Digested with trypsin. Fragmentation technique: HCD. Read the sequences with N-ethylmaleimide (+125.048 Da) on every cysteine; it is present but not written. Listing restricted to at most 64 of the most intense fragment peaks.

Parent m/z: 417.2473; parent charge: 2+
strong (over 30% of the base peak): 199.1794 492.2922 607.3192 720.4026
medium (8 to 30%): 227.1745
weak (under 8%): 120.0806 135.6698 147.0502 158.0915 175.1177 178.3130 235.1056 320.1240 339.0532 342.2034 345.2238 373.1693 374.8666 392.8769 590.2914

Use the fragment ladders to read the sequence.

Precursor m/z 417.2473 at 2+ works out to 832.480 Da neutral mass.

y ladder (C-terminus first), start = water + proton (19.018):
y1 175.1177: +156.0999 = R
y3 345.2238: +170.1061 = a mass that would fit A + V, or G + L/I
y4 492.2922: +147.0684 = F
y5 607.3192: +115.0270 = D
y6 720.4026: +113.0834 = L/I
Intact peptide (MH+) less the final y ion: 113.08 = L/I

For the b series, read from the N-terminus and start from a proton (1.007):
b2 227.1745: +226.1672 = maybe L/I + L/I
b3 342.2034: +115.0289 = D

So far the sequence reads LLDF[gap 170.1061]R, with masses in place of the unread parts. L is written for L/I.

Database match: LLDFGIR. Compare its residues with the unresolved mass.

The gap of 170.1061 is GI, calculated 170.106.
The peptide's calculated mass is 832.481 Da.

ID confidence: almost certain
Assignments:
  120.0806 Imm-F
  158.0915 y(1)-NH3
  175.1177 y(1)
  199.1794 a(2)
  227.1745 b(2)
  320.1240 internal-DFG
  342.2034 b(3)
  345.2238 y(3)
  492.2922 y(4)
  590.2914 y(5)-NH3
  607.3192 y(5)
  720.4026 y(6)